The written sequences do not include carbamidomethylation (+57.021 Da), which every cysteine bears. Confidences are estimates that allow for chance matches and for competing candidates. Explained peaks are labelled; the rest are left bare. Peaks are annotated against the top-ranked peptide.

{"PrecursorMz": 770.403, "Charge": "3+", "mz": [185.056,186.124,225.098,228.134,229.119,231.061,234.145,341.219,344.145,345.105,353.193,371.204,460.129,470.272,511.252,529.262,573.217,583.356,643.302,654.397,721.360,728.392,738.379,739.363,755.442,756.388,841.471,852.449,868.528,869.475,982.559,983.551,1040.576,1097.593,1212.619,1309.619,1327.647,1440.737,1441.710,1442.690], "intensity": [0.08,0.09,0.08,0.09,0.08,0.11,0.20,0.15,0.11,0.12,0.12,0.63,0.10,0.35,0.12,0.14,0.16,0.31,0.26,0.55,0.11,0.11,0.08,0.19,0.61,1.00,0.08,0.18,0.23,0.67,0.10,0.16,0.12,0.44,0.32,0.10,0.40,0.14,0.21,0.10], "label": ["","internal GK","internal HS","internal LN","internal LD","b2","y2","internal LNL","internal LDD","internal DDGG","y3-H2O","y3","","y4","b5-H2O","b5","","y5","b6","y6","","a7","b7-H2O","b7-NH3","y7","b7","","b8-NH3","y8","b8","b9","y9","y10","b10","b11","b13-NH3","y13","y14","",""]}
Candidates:
1) DDGKLNLILDDGGDLTALVHSK (prob. 99%)
Chemical formula: C99H165N27O36; Calculated monoisotopic mass: 2308.1911 Da; Intensity explained: 91%; Bonds covered: 17 of 21; Taxon: Verticillium dahliae

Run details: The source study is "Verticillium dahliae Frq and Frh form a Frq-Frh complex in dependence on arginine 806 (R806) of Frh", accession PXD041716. In terms of species, the sample is from Verticillium dahliae JR2. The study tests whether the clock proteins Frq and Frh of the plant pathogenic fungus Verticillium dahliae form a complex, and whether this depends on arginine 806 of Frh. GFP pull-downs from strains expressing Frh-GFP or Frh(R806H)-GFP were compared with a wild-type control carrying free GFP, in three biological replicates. Recorded for this sample: strain: JR2; material: mycelium; medium: simulated xylem medium; time: 2 days; extract: GFP pull-down eluate. The proteins were cleaved with trypsin. The peptides were measured on Q Exactive HF. Peaks come from MaxQuant's processed lists, in which most multiply charged fragments are given as 1+.